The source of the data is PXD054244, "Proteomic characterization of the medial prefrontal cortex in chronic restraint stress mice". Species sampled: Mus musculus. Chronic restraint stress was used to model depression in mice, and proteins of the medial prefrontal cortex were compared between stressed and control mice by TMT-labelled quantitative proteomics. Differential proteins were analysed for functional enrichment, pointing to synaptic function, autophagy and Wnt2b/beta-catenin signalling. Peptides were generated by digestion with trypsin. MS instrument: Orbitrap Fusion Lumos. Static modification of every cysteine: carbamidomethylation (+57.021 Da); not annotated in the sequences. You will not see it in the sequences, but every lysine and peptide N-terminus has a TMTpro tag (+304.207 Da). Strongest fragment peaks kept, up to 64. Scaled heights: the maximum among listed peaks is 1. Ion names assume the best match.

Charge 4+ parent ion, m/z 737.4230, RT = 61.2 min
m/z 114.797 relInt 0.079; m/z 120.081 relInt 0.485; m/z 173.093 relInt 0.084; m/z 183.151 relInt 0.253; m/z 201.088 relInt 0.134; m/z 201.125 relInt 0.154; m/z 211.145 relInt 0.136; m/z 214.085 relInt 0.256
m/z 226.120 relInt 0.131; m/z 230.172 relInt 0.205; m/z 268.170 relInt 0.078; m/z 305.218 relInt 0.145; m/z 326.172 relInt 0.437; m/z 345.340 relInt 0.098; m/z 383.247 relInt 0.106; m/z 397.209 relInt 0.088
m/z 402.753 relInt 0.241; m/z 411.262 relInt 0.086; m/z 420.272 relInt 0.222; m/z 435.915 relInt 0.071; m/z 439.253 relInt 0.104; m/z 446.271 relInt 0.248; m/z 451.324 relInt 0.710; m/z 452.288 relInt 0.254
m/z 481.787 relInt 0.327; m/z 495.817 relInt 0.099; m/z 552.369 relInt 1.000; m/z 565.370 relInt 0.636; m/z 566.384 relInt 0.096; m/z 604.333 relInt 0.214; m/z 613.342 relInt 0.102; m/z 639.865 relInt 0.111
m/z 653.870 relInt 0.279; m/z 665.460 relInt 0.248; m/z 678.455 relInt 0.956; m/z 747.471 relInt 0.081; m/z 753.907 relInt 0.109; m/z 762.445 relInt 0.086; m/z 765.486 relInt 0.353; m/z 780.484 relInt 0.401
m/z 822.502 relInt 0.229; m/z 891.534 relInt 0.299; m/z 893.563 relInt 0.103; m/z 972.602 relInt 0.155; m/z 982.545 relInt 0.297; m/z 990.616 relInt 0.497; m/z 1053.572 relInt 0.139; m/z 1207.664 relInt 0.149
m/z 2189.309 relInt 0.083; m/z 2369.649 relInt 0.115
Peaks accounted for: 120.081 (immonium F); 173.093 (internal-AT); 183.151 (internal-PL-28); 201.088 (internal-AE); 201.125 (internal-LS); 211.145 (internal-PL); 268.170 (y2-17(2+)); 305.218 (whole tag); 326.172 (internal-PLD); 451.324 (y1); 452.288 (b1); 495.817 (y6(2+)); 552.369 (y2); 565.370 (b2); 665.460 (y3); 678.455 (b3); 747.471 (b4-18); 765.486 (b4); 780.484 (y4); 822.502 (b5); 893.563 (y5); 972.602 (y6-18); 982.545 (b6); 990.616 (y6); 1053.572 (b7); 1207.664 (b9-18)
Putative peptide: FLLSGCAATVAELATFPLDLTK (high)
Modified residues: only the fixed ones
Formula: C123[13C]14H222N26[15N]4O38S
Monoisotopic mass: 2945.6433 Da
Mass error: +6.6 ppm
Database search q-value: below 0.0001